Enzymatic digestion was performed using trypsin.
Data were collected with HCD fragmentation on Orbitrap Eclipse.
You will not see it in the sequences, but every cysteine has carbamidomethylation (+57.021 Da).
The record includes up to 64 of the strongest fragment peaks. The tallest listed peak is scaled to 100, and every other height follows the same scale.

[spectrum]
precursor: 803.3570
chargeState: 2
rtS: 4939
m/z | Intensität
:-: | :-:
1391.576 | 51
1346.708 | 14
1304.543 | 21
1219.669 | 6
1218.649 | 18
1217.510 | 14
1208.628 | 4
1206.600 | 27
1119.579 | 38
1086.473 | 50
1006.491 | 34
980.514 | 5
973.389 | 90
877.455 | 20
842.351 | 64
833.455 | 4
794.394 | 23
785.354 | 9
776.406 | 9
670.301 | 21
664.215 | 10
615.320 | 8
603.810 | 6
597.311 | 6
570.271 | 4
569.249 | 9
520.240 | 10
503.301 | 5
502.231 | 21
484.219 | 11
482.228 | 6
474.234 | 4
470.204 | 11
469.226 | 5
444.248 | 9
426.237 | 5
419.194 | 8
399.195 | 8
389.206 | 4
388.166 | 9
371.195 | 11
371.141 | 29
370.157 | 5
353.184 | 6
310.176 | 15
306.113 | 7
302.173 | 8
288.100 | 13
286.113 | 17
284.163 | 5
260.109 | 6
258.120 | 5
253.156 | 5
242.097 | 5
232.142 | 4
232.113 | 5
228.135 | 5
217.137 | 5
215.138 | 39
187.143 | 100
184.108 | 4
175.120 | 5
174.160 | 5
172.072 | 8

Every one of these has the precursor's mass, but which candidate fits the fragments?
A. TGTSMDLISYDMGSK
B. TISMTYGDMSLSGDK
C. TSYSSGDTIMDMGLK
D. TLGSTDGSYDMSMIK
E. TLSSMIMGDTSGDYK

Selected: E, TLSSMIMGDTSGDYK. In terms of matched b and y ions, the counts are 0 for A, 4 for B, 0 for C, 2 for D and 14 for E.

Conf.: near certain
Explained peaks: y2 at 310.176; y4 at 482.228; y5 at 569.249; y6 at 670.301; y8 at 842.351; y9 at 973.389; y10 at 1086.473; y11 at 1217.510; y12 at 1304.543; y13 at 1391.576; b2 at 215.138; b3 at 302.173; b4 at 389.206; b5 at 520.240; b3-H2O at 284.163; b4-H2O at 371.195; b5-H2O at 502.231; b6-H2O at 615.320; a2 at 187.143; internal SSM-H2O at 288.100; internal SSM at 306.113; internal LSSM at 419.194